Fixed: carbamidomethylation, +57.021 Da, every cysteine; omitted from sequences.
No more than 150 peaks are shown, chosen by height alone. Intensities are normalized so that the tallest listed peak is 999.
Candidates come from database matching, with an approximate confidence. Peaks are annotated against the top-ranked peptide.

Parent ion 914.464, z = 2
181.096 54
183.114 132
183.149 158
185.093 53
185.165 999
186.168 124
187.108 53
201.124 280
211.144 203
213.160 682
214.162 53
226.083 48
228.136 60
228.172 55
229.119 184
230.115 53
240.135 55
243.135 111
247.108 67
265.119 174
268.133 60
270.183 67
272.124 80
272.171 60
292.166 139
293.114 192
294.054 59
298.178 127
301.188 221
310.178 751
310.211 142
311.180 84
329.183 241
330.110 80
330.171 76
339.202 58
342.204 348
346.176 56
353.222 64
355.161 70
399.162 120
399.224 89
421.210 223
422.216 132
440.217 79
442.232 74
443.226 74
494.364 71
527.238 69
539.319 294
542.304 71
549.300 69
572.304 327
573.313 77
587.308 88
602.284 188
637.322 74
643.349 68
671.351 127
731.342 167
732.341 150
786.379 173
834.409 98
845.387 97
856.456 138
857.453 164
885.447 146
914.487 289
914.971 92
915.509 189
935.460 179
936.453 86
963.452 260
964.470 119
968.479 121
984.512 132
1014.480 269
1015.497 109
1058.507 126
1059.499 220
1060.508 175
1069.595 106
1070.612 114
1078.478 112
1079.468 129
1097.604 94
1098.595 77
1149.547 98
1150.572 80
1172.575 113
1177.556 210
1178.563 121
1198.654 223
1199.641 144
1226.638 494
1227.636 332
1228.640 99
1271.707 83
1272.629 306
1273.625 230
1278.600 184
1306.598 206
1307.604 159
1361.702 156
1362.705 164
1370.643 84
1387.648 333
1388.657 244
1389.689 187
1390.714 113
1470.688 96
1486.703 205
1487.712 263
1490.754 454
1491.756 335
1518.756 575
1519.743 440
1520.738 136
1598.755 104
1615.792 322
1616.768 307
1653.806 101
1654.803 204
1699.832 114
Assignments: y2 = 310.178; y4 = 602.284; y5 = 731.342; y10 = 1272.629; y11 = 1387.648; y12 = 1486.703; y13 = 1615.792; b2 = 213.160; b3 = 342.204; b8 = 856.456; b9 = 984.512; b10 = 1097.604; b10^2 = 549.300; b11 = 1226.638; b12 = 1389.689; b13 = 1518.756; y2-H2O = 292.166; y3-H2O = 421.210; y11-NH3 = 1370.643; y13-NH3 = 1598.755; a2 = 185.165; a11 = 1198.654; a13 = 1490.754; a2 iso1 = 186.168; b2 iso1 = 214.162; y2 iso1 = 311.180; y3-H2O iso1 = 422.216; y5 iso1 = 732.341; b11 iso1 = 1227.636; b11 iso2 = 1228.640; y10 iso1 = 1273.625; y11 iso1 = 1388.657; y12 iso1 = 1487.712; a13 iso1 = 1491.756
Suggested sequence: LVEVDSGRQIEYEYK
Confidence: secure
Monoisotopic mass: 1826.9050 Da
Cleavages seen: 10 of 14
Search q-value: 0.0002
From protein: Lamin-B1 (LMNB1, P20700)
Position in protein: 227-241
Organism: Homo sapiens
Observed mass: 1826.913 Da
Stretches of unproven order: L1-V2, S6-R8, Y14-K15

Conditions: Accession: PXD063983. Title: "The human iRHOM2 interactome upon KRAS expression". Organism: Homo sapiens. Sample conditions: material: cells (anti-HA immunoprecipitate); genotype: HA-iRhom2 wild type; treatment: GFP control; medium: DMEM high glucose with 10% FBS; extract: anti-HA pull-down, on-bead tryptic digest. The digesting enzyme was trypsin. These are HCD spectra acquired on Q Exactive.